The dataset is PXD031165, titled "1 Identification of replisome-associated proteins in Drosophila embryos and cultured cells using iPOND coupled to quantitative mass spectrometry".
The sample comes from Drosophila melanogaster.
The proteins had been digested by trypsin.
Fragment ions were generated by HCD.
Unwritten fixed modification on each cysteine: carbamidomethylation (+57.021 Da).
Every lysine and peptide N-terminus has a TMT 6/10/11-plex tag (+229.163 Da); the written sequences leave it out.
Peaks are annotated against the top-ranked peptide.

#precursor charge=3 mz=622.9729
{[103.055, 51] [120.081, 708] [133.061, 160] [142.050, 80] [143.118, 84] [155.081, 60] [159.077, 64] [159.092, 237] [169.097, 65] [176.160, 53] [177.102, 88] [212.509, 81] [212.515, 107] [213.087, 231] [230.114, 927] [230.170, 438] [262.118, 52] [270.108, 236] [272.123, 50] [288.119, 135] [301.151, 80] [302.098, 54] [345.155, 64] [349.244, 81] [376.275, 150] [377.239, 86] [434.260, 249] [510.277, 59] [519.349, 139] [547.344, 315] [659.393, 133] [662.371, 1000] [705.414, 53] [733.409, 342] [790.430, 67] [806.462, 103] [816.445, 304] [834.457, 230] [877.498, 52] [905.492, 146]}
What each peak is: 133.061 = y1 | 230.114 = y2 | 301.151 = y3 | 377.239 = b1 | 434.260 = b2 | 547.344 = b3 | 662.371 = b4 | 733.409 = b5 | 834.457 = b6 | 905.492 = b7 | 213.087 = y2-NH3 | 816.445 = b6-H2O | 349.244 = a1 | 519.349 = a3 | 705.414 = a5 | 806.462 = a6 | 877.498 = a7 | 169.097 = internal AP | 262.118 = internal GGF | 270.108 = internal DAT-H2O | 272.123 = internal VGD | 288.119 = internal DAT | 302.098 = internal GDE | 120.081 = imm F | 230.170 = tag ion
Proposed peptide: FGLDATAVGDEGGFAPN
Confidence in the match: 0.99
Modifications: only the fixed ones
Chemical formula: C80[13C]4H124N19[15N]O28
Mass error: -1.6 ppm
Share of listed intensity explained: 82%
Cleavages seen: 10 of 16
Protein match: Enolase (Eno, P15007)
Position in protein: 267-283
Species: Drosophila melanogaster
Precursor neutral mass: 1865.897 Da
Order taken from the database: V8-F14